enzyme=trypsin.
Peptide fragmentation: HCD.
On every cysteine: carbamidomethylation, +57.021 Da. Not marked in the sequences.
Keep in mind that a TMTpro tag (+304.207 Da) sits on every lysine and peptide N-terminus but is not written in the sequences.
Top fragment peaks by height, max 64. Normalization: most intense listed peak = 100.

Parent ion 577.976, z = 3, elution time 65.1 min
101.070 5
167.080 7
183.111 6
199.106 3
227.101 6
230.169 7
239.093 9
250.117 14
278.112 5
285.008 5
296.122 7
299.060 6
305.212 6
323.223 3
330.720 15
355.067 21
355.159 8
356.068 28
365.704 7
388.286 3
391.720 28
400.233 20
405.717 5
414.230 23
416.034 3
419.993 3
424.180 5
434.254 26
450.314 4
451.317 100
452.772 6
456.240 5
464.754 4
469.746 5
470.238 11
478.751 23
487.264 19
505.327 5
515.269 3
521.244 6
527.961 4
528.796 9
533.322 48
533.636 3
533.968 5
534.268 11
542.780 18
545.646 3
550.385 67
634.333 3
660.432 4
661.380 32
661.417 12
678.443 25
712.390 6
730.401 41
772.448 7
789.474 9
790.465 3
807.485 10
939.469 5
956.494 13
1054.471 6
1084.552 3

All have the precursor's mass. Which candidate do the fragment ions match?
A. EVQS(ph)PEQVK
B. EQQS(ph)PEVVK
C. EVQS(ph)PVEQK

Candidate A.

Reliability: 99%
Ion assignments: 451.317 -> y1; 550.385 -> y2; 533.322 -> b2; 730.401 -> b4-98; 661.380 -> b3; 434.254 -> b1; 678.443 -> y3; 956.494 -> b6-98; 661.417 -> y3-17; 807.485 -> y4; 789.474 -> y4-18; 355.159 -> int(PEQ); 1054.471 -> b6; 452.772 -> y5^2; 227.101 -> int(PE); 305.212 -> intact tag; 505.327 -> a2; 101.070 -> immonium Q; 660.432 -> y3-18; 790.465 -> y4-17; 199.106 -> int(PE-28); 1084.552 -> b7-98